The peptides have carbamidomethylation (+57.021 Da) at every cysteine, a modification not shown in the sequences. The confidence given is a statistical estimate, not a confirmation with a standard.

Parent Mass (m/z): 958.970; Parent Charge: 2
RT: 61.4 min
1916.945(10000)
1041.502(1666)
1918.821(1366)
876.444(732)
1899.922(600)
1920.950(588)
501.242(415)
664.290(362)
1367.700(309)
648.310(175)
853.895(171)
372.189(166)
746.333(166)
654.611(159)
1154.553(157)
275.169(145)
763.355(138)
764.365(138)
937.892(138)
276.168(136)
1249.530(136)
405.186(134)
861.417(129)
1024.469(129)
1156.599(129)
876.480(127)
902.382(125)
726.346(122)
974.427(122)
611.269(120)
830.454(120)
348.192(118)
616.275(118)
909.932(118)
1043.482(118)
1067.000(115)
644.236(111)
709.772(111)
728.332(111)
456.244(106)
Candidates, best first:
1. EKYENVIPTINDYYR [0.90]
Calculated monoisotopic mass: 1915.9316 Da
Matched intensity: 70%
Backbone bonds with an ion: 6 of 14
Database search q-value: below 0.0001
Order not fixed by the main ion series: E1-E4, P8-N11, Y13-R15
Assignments: internal ENVI = 456.244, y3 = 501.242, y4 = 616.275, b5 = 664.290, b6-NH3 = 746.333, b6 = 763.355, b7 = 876.444, y8-NH3 = 1024.469, y8 = 1041.502, y11 = 1367.700, precursor = 1916.945

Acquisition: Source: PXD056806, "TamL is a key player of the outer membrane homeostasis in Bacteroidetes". Sample origin: Flavobacterium johnsoniae. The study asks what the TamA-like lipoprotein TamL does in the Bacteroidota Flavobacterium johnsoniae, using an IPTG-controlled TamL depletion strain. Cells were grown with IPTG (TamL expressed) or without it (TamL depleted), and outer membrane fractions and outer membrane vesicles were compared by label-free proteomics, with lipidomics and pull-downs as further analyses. Experimental condition: medium: CYE medium. Digestion protease: trypsin. Measured on timsTOF Pro.